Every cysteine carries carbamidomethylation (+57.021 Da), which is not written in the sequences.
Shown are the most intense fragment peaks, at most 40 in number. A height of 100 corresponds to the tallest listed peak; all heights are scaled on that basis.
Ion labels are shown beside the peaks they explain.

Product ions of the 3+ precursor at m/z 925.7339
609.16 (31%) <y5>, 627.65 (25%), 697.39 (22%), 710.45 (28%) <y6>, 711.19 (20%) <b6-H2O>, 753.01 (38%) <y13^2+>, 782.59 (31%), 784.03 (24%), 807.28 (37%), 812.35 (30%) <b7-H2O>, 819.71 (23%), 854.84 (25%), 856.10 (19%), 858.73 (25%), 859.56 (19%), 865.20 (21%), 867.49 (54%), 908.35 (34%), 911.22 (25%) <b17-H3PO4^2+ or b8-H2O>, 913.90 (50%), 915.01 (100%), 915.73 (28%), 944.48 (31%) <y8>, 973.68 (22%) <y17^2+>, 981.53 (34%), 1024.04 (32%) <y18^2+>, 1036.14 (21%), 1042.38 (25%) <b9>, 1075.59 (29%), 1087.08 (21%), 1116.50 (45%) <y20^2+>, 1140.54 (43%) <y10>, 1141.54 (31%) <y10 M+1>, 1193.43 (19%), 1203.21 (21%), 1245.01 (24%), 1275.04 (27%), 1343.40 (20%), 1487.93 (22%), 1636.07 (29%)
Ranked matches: {"M[Oxidation]S[Phospho]DDALTVLTQSYNPVSFTTEGM[Oxidation]R": 0.80, "M[Oxidation]SDDALT[Phospho]VLTQSYNPVSFTTEGM[Oxidation]R": 0.05}
Precursor neutral mass: 2774.180 Da

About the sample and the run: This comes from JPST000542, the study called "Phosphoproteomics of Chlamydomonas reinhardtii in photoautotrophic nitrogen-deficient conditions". The protease used was trypsin. Spectrometer: LTQ Orbitrap. Fragment masses are of low resolution, good to about 0.5 m/z.